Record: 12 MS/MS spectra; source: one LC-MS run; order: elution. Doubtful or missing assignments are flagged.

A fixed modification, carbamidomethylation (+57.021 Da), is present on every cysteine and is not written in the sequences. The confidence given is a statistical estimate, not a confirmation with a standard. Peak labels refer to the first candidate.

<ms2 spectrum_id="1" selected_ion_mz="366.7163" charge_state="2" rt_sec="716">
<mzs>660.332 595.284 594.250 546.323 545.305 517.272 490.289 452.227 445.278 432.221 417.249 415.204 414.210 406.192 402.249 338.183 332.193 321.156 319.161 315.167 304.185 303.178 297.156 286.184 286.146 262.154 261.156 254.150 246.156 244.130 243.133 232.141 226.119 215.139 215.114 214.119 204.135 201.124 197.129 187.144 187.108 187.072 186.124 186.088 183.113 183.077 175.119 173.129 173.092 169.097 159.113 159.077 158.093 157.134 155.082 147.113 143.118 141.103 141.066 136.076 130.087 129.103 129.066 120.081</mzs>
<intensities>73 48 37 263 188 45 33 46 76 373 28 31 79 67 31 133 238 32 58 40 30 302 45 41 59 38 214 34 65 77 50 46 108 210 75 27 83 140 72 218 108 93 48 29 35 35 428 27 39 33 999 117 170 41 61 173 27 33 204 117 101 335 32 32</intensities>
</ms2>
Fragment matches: {"y1 +K": 147.113, "y2 +N": 261.156, "y3 +A": 332.193, "y4 +L": 445.278, "y5 +T": 546.323, "b2 +SV": 187.108, "y1-H2O": 129.103, "y1-NH3": 130.087, "y2-NH3": 244.130, "y3-NH3": 315.167, "b2-H2O": 169.097, "a2": 159.113}
Best hit: SVTLANK
Reliability: 85%
Other candidates: another sequence or form - 15%
Modifications: none
Elemental formula: C31H57N9O11
Backbone bonds with an ion: 5 of 6
Residues whose order the peaks leave open: S1-V2
Probable co-eluting peptide: ADIEAGR, 2+, precursor 366.19. Ions: y1 175.119, b2 187.072, y2 232.141, y3 303.178, y4 432.221, y5 545.305, y6 660.332

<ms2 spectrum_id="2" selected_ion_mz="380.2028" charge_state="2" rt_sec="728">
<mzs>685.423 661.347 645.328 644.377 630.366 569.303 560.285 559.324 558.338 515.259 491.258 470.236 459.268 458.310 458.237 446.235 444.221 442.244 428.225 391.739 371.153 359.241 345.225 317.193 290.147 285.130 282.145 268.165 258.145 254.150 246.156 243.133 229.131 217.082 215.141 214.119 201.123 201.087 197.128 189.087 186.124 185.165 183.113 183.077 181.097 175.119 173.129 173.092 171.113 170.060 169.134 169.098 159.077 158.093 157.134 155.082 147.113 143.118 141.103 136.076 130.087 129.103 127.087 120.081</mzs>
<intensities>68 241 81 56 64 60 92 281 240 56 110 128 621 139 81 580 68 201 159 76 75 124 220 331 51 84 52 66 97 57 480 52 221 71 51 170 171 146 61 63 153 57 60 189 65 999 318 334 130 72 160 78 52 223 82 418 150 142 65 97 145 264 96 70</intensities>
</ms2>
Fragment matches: {"y1 +R": 175.119, "y2 +A": 246.156, "y3 +A": 317.193, "y4 +E": 446.235, "y5 +I": 559.324, "b2 +EA": 201.087, "y1-NH3": 158.093, "y2-NH3": 229.131, "y4-H2O": 428.225, "b2-H2O": 183.077, "a2": 173.092}
Best hit: EAIEAAR
Reliability: 98%
Modifications: none
Elemental formula: C31H54N10O12
Backbone bonds with an ion: 5 of 6
Residues whose order the peaks leave open: E1-A2

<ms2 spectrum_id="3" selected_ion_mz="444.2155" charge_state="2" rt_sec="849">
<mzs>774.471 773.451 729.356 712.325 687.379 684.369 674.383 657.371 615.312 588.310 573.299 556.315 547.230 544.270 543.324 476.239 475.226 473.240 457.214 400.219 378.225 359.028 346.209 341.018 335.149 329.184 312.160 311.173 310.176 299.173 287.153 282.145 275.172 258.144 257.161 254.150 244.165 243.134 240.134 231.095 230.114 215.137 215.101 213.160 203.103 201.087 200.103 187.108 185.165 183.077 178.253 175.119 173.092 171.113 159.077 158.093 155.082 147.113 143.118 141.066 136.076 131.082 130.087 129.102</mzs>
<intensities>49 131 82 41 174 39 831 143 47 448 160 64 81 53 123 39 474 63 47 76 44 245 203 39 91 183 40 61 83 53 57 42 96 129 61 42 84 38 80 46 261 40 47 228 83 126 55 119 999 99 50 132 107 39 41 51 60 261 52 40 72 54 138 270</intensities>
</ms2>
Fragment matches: {"y1 +K": 147.113, "y2 +Y": 310.176, "y3 +Y": 473.240, "y5 +AA": 615.312, "y6 +N": 729.356, "b2 +GT": 159.077, "y1-H2O": 129.102, "y1-NH3": 130.087, "y6-NH3": 712.325, "b2-H2O": 141.066, "a2": 131.082, "immonium Y": 136.076}
Best hit: GTNAAYYK
Reliability: 90%
Modifications: none
Elemental formula: C40H58N10O13
Backbone bonds with an ion: 5 of 7
Residues whose order the peaks leave open: G1-T2

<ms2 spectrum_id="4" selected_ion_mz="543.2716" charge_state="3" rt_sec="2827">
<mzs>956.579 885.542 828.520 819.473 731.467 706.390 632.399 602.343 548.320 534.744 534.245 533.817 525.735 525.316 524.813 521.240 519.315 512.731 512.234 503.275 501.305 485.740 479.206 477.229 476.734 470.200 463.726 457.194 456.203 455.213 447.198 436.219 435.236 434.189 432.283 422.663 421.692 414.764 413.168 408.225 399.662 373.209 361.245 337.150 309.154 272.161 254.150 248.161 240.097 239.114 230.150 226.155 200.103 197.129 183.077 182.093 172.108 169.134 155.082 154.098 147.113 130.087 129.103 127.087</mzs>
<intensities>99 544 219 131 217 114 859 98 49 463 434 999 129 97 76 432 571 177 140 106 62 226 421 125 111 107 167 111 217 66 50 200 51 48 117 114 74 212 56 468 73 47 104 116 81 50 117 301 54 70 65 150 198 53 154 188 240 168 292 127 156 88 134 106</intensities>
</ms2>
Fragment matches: {"y4": 503.275, "y5 +V": 602.343}
Best hit: AHMVTADGSGVVWAAR
Reliability: 60%
Other candidates: MDNDIYGSIKELTK selected as M+1 - 10%; another sequence or form - 30%
More than one peptide fits the precursor and some of the fragments.
Probable co-eluting peptide: QAGPVLSALTK, 2+, precursor 542.82. Ions: y1 147.113, b2 200.103, y2 248.161, y3 361.245, y4 432.283, y5 519.315, y6 632.399, y7 731.467, y8 828.520, y9 885.542, y10 956.579

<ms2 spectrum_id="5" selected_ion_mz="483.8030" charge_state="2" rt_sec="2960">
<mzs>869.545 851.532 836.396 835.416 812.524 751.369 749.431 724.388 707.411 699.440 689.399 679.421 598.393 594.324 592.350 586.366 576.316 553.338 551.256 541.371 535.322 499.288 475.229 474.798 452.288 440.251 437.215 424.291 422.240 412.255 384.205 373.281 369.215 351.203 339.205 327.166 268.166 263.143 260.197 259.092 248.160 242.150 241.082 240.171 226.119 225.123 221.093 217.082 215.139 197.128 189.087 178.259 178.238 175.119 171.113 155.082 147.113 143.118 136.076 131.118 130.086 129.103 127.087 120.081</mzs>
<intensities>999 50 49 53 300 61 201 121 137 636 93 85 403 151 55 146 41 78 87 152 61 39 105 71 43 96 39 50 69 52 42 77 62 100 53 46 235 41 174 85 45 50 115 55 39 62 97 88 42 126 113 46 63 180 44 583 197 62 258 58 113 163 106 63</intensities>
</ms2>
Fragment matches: {"y1 +K": 147.113, "y2 +L": 260.197, "y3 +L": 373.281, "y5 +PA": 541.371, "y6 +G": 598.393, "y7 +T": 699.440, "y8 +L": 812.524, "y9 +G": 869.545, "b2 +PG": 155.082, "b3 +L": 268.166, "b4 +T": 369.215, "b7 +GPA": 594.324, "b8 +L": 707.411, "y1-H2O": 129.103, "y1-NH3": 130.086, "y9-H2O": 851.532, "b4-H2O": 351.203, "b7-H2O": 576.316, "b8-H2O": 689.399, "a2": 127.087, "a3": 240.171, "precursor-H2O++": 474.798, "int. GL-CO": 143.118, "int. GL": 171.113, "int. LT-H2O": 197.128, "int. LT": 215.139, "int. GPA": 226.119, "int. TGPA": 327.166, "int. GPAL": 339.205}
Best hit: PGLTGPALLK
Reliability: 90%
Modifications: none
Elemental formula: C45H79N11O12
Backbone bonds with an ion: 8 of 9
Residues whose order the peaks leave open: P6-A7

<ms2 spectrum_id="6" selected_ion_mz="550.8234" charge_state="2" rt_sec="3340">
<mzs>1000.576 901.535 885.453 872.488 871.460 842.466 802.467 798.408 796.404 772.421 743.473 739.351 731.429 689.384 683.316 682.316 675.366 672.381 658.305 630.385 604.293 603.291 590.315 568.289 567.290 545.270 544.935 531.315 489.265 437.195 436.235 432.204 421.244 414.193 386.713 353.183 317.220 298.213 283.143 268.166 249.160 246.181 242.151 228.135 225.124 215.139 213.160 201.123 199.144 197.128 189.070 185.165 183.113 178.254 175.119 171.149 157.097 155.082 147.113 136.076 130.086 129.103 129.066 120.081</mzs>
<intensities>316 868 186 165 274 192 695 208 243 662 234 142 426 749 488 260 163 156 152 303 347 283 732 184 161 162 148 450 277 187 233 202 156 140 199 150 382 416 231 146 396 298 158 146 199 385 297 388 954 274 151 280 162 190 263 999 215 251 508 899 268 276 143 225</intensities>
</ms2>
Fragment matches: {"y1 +K": 147.113, "y2 +V": 246.181, "y6": 630.385, "y7 +L": 743.473, "y10 +GAE": 1000.576, "b2 +VG": 157.097, "b3 +A": 228.135, "y1-NH3": 130.086, "a2": 129.103}
Best hit: VGAELGVDIVK selected as M+1
Reliability: 85%
Other candidates: another sequence or form - 15%
Modifications: none
Elemental formula: C49H86N12O16
Backbone bonds with an ion: 7 of 10
Residues whose order the peaks leave open: G6-I9

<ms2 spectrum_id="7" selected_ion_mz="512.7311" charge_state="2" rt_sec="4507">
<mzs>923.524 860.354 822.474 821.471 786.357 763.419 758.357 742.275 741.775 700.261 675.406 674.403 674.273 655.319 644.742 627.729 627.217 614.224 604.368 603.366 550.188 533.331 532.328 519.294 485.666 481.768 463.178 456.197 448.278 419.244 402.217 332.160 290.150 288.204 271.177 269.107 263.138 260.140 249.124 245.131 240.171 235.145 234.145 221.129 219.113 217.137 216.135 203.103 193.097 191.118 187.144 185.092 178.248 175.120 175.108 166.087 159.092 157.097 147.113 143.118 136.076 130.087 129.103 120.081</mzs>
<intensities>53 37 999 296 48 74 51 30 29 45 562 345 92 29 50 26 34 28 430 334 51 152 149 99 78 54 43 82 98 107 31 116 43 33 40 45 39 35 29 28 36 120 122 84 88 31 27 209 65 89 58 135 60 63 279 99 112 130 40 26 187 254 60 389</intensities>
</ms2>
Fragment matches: -
Best hit: unidentified
Seems to contain ions of: TTFAALMIR, 2+, precursor 512.29. Ions: y1 175.120, b2 203.103, y2 288.204, y3 419.244, y4 532.328, y5 603.366, y6 674.403, y7 821.471

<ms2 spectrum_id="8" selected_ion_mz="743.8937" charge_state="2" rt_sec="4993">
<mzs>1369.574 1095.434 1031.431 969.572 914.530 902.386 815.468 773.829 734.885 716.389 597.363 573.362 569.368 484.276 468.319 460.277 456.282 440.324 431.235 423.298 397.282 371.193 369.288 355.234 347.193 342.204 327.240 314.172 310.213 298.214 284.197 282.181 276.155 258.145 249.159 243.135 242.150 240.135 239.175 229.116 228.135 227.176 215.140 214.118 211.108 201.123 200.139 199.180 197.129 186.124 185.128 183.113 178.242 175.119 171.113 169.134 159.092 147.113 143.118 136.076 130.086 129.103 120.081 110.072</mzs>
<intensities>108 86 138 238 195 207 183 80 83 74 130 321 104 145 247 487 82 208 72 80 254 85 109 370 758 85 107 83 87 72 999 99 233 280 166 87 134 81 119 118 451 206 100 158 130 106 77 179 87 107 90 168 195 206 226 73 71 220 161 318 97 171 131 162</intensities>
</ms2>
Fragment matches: {"y1 +R": 175.119, "y6": 716.389, "y7 +V": 815.468, "y8 +V": 914.530, "precursor-H2O++": 734.885}
Best hit: QDTEVVVEAVLER
Reliability: 50%
Other candidates: LEQRIEELEAEK - 20%; another sequence or form - 30%
More than one peptide fits the precursor and some of the fragments.

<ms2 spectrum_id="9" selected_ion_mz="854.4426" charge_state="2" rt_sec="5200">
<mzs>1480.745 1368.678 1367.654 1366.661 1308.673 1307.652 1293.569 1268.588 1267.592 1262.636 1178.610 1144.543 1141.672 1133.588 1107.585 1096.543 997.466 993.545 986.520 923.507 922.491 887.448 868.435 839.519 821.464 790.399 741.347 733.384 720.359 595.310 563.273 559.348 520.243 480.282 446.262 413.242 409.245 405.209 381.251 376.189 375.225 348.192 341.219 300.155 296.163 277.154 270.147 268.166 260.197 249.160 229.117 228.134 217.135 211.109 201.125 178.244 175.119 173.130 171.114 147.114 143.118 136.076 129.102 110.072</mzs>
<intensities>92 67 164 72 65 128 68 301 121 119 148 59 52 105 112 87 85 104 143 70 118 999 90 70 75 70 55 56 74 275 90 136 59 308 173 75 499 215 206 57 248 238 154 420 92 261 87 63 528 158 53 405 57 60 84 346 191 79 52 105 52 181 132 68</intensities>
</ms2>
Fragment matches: {"y1 +R": 175.119, "y7": 821.464, "y8 +T": 922.491, "y9 +A": 993.545, "y10 +N": 1107.585, "y11 +A": 1178.610, "y12 +E": 1307.652, "b2 +VT": 201.125, "b9": 887.448, "b3-H2O": 270.147, "a2": 173.130, "immonium Y": 136.076}
Best hit: VTSLEANATGYVVLDR
Reliability: 80%
Other candidates: another sequence or form - 20%

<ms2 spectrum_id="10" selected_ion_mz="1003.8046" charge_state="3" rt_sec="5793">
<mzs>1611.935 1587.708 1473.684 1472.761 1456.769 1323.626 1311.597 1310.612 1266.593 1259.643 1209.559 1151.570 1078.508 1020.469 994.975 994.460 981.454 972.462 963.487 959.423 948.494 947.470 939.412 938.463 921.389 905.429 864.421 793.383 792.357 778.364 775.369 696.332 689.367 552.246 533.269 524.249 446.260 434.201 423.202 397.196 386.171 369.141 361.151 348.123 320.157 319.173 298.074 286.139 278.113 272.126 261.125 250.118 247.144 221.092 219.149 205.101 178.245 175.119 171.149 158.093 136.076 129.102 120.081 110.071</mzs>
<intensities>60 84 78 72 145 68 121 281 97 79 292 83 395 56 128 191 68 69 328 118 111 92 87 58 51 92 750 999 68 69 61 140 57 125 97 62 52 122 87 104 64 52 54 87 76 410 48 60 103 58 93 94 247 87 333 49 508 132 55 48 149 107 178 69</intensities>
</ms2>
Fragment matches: -
Best hit: unassigned

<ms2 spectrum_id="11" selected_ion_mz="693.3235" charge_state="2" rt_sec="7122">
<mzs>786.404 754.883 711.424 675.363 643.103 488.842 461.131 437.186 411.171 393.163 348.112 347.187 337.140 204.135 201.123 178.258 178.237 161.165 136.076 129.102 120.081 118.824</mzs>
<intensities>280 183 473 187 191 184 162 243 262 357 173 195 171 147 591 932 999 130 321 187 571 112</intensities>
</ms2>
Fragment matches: -
Best hit: unassigned

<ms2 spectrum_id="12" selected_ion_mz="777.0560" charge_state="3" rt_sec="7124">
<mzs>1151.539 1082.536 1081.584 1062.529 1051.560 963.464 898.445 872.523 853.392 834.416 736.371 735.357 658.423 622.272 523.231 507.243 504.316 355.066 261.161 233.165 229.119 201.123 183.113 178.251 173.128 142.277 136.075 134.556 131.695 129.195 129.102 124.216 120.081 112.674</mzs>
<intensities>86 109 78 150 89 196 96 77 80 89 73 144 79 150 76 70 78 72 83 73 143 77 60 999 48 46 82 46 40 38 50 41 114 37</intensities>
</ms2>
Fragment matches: -
Best hit: not identified

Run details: The sample comes from Moorella thermoacetica ATCC 39073. Conditions of this sample: strain: ATCC 39073. Proteins were proteolysed with trypsin. Peptides were fragmented with HCD and the spectra were recorded on Orbitrap Fusion Lumos.